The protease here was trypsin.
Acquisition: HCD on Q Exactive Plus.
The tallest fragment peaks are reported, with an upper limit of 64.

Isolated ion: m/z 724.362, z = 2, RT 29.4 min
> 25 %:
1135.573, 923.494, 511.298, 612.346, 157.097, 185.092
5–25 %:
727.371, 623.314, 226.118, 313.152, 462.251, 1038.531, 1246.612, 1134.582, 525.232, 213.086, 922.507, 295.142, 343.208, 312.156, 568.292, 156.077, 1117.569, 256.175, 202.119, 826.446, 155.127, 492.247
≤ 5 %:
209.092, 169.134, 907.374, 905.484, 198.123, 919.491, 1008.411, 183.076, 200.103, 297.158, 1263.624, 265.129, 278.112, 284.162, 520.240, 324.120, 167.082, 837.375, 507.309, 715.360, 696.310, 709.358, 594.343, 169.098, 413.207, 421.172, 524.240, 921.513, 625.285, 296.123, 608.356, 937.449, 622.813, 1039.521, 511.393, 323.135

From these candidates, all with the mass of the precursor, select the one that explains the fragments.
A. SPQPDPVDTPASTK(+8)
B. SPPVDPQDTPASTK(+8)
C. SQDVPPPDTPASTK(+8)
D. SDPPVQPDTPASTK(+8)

A

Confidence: 0.99
Assignments: y1 (155.127) | a2 (157.097) | b2-H2O (167.082) | int. PA (169.098) | b2 (185.092) | int. PQ-CO (198.123) | int. PD (213.086) | int. PQ (226.118) | y2 (256.175) | b3-H2O (295.142) | b3-NH3 (296.123) | int. DPV (312.156) | b3 (313.152) | y3 (343.208) | int. PVDT (413.207) | y9^2 (462.251) | y5 (511.298) | int. PDPVD (524.240) | b5 (525.232) | y11^2 (568.292) | y6 (612.346) | y12-H2O^2 (623.314) | int. PDPVDT (625.285) | y7-H2O (709.358) | parent-H2O^2 (715.360) | y7 (727.371) | y8 (826.446) | y9-H2O (905.484) | y9 (923.494) | y10 (1038.531) | y11-H2O (1117.569) | y11 (1135.573) | y12-NH3 (1246.612) | y12 (1263.624)